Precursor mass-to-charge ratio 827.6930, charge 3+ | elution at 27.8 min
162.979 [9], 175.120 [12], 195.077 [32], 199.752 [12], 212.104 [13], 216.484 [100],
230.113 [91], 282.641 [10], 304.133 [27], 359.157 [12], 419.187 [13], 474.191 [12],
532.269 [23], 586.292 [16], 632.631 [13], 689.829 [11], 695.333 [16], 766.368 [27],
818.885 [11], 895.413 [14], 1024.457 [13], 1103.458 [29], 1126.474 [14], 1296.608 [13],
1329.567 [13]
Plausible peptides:
1) TQEDGSERAEPEEQEAYLRED [confident]
Calculated monoisotopic mass: 2480.0575 Da; Mass error: -0.1 ppm; Protein: Diablo IAP-binding mitochondrial protein (DIABLO, A0AAA9T9X9); Taxon: Bos taurus; Neutral mass: 2480.057 Da
What each peak is: 230.113 (b2), 1103.458 (b10), 766.368 (y6), 532.269 (y4), 695.333 (y5), 895.413 (y7), 1126.474 (y19²⁺), 419.187 (y3), 1329.567 (b12), 212.104 (b2-H2O), 474.191 (b4), 359.157 (b3)

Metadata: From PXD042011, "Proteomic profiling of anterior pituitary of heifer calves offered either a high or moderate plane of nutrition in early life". The origin of the sample is Bos taurus. Sample conditions: material: anterior pituitary; time: 21 weeks of age. The proteins were cleaved with trypsin. MS/MS on Q Exactive HF, fragmentation by HCD.